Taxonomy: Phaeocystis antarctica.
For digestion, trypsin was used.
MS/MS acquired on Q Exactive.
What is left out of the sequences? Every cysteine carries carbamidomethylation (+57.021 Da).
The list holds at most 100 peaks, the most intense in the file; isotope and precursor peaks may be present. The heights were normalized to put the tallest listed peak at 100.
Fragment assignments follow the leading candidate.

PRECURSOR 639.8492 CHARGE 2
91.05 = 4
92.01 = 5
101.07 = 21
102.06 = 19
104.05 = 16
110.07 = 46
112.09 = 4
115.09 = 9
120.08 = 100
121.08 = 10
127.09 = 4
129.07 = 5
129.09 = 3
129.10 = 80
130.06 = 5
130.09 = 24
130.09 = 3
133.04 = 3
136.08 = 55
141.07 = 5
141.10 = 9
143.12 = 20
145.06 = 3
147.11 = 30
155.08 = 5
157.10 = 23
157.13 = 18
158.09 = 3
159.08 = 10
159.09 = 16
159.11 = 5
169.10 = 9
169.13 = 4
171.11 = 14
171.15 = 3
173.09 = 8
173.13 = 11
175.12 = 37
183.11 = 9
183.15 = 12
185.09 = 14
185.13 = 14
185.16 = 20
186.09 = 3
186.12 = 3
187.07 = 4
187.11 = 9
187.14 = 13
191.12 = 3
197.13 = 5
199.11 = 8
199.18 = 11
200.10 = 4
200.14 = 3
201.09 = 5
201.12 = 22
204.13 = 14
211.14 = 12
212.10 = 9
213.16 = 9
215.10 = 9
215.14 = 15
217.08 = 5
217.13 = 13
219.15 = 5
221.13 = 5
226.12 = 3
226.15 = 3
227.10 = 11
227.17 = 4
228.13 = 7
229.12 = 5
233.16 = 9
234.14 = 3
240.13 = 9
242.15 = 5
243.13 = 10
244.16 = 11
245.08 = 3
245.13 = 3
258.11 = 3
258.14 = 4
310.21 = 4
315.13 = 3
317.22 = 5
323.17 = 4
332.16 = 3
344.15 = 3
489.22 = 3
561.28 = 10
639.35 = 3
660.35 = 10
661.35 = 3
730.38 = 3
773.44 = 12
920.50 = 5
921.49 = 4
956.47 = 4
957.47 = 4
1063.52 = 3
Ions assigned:
- 147.11: y1
- 204.13: y2
- 317.22: y3
- 561.28: y5
- 660.35: y6
- 773.44: y7
- 920.50: y8
- 157.10: b2
- 258.14: b3
- 130.09: y1-NH3
- 186.12: y2-H2O
- 187.11: y2-NH3
- 240.13: b3-H2O
- 129.10: a2
- 344.15: int. VDE
- 102.06: E immonium
- 120.08: F immonium
- 121.08: F immonium 13C
Ranked matches:
1. GVTTFLVDELGK, probability 0.99
Formula: C58H95N13O19 | Share of listed intensity explained: 34% | Source protein: Uncharacterized protein (PANT1444_LOCUS12383, A0A7S0ESR9) | Position in protein: 135-146 | Neutral mass: 1277.684 Da | Residues whose order the peaks leave open: G1-V2, D8-E9